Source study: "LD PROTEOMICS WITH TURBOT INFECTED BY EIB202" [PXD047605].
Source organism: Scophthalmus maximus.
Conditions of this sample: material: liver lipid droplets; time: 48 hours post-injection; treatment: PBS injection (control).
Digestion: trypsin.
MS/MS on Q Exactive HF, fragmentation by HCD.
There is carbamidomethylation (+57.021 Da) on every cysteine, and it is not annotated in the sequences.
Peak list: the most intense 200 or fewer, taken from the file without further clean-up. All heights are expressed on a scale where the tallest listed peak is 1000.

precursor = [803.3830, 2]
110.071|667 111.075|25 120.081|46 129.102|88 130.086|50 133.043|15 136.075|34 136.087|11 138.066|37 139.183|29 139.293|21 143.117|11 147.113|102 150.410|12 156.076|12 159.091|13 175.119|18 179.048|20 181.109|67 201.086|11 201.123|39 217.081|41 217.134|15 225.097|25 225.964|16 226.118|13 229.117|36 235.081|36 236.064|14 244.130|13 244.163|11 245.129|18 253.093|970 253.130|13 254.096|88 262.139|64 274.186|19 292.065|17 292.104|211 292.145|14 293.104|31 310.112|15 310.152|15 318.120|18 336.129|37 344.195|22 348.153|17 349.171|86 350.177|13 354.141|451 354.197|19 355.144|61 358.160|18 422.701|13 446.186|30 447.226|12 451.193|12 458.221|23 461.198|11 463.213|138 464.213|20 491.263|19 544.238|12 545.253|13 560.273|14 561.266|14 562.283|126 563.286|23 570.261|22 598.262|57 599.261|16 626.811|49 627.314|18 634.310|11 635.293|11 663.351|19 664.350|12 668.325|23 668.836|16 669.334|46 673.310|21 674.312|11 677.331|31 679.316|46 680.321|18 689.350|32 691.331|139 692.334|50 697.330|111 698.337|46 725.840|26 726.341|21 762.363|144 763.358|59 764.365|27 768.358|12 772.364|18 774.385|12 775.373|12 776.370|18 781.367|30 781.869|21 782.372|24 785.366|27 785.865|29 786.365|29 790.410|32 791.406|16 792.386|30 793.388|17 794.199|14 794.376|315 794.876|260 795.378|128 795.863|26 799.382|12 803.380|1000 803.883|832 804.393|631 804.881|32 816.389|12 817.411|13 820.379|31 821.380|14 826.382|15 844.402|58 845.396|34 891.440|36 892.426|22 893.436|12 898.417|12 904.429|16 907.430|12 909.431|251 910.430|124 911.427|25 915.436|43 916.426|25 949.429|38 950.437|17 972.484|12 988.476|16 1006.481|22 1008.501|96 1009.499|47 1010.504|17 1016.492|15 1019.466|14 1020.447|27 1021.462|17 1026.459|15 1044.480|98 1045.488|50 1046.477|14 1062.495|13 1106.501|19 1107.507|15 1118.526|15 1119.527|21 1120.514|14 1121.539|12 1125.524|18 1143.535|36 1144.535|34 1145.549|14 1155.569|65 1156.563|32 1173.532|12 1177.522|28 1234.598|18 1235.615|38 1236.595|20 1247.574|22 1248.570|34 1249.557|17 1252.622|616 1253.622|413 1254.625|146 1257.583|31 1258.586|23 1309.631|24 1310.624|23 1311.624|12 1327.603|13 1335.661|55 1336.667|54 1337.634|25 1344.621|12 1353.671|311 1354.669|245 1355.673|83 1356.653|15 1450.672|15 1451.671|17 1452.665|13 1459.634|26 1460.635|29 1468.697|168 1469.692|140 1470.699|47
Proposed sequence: HDTPFVFAEVNSDK, probability 99%
Modifications: none | Formula: C72H104N18O24 | Calculated mass: 1604.7471 Da | Error: +2.7 ppm | Explained intensity: 77% | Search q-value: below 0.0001 | Order taken from the database: none
Annotated peaks: 803.380: prec++, 253.093: b2+, 803.883: prec++ isotope, 110.071: imm. H, 1252.622: y11+, 354.141: b3+, 1253.622: y11+ isotope, 794.376: prec-H2O++, 1353.671: y12+, 794.876: prec-H2O++ isotope, 909.431: y8+, 1354.669: y12+ isotope, 1468.697: y13+, 1254.625: y11+ 2nd isotope, 762.363: y7+, 1469.692: y13+ isotope, 691.331: y6+, 463.213: y4+, 795.378: prec-H2O++ 2nd isotope, 562.283: y5+, 910.430: y8+ isotope, 697.330: b6+, 147.113: y1+, 1044.480: b9+, 1008.501: y9+, 254.096: b2+ isotope, 129.102: y1-H2O+, 349.171: y3+, 1355.673: y12+ 2nd isotope, 1155.569: y10+, 262.139: y2+, 355.144: b3+ isotope, 844.402: b7+, 598.262: b5+, 1335.661: y12-H2O+, 1336.667: y12-H2O+ isotope, 130.086: y1-NH3+, 692.334: y6+ isotope, 1045.488: b9+ isotope, 626.811: y11++, 1009.499: y9+ isotope, 1470.699: y13+ 2nd isotope, 698.337: b6+ isotope, 120.081: imm. F, 669.334: a6+, 679.316: b6-H2O+, 915.436: b8+, 217.081: internal DT, 201.123: internal EV-CO, 336.129: b3-H2O+, 235.081: b2-H2O+, 229.117: internal EV, 1156.563: y10+ isotope, 1257.583: b11+, 446.186: y4-NH3+, 725.840: y13-H2O++, 911.427: y8+ 2nd isotope, 225.097: a2+, 111.075: imm. H isotope, 563.286: y5+ isotope, 1258.586: b11+ isotope, 458.221: b8++, 344.195: internal PFV, 673.310: y6-H2O+, 726.341: y13-H2O++ isotope, 464.213: y4+ isotope, 491.263: internal PFVF, 245.129: internal PF, 680.321: b6-H2O+ isotope, 627.314: y11++ isotope, 1451.671: y13-NH3+, 348.153: internal FAE, 1010.504: y9+ 2nd isotope, 599.261: b5+ isotope, 826.382: b7-H2O+, 1450.672: y13-H2O+, 217.134: internal PF-CO, 1026.459: b9-H2O+, 1452.665: y13-NH3+ isotope, 422.701: b7++, 244.130: y2-H2O+, 1327.603: b12-NH3+, 350.177: y3+ isotope, 545.253: y5-NH3+, 451.193: b4+, 447.226: internal VFAE, 1344.621: b12+, 674.312: y6-H2O+ isotope, 201.086: internal AE